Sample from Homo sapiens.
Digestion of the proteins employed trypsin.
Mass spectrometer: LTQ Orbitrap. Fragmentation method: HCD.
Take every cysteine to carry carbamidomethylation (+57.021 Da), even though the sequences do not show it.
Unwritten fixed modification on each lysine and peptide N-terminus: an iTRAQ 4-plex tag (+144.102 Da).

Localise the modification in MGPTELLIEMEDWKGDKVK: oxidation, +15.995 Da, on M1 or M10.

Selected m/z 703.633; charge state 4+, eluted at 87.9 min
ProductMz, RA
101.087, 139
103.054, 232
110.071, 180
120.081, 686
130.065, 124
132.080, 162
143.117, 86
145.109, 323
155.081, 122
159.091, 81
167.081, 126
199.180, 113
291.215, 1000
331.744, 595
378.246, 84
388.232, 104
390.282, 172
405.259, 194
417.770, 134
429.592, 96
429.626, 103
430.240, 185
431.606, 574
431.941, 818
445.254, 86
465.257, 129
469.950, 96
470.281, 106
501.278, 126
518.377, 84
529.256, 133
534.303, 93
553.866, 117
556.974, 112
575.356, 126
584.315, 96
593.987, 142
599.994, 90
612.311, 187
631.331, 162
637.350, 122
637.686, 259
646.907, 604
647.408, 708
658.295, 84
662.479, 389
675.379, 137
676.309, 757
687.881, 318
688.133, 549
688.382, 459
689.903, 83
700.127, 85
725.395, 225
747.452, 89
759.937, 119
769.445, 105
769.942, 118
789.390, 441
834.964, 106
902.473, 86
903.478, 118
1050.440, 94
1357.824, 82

y12+++ at 637.350, b5 at 676.309 and b6 at 789.390 can be matched with the modification on M1, but not with it on M10. M1 is the site: M(ox)GPTELLIEMEDWKGDKVK.

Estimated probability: 99%
Labelled peaks:
| m/z | ion |
|---|---|
| 145.11 | tag ion |
| 159.09 | imm W |
| 291.22 | y1 |
| 331.74 | y3++ |
| 390.28 | y2 |
| 417.77 | y5++ |
| 431.61 | y7+++ |
| 431.94 | y7+++ iso1 |
| 445.25 | internal-KGD |
| 469.95 | y8+++ |
| 470.28 | y8+++ iso1 |
| 529.26 | b4-H2O |
| 553.87 | y6++ |
| 612.31 | b5-CH4SO |
| 631.33 | internal-DWKG |
| 637.35 | y12+++ |
| 637.69 | y12+++ iso1 |
| 646.91 | y7++ |
| 647.41 | y7++ iso1 |
| 658.30 | b5-H2O |
| 662.48 | y3 |
| 676.31 | b5 |
| 725.40 | b6-CH4SO |
| 759.94 | y9-H2O++ |
| 789.39 | b6 |
| 902.47 | b7 |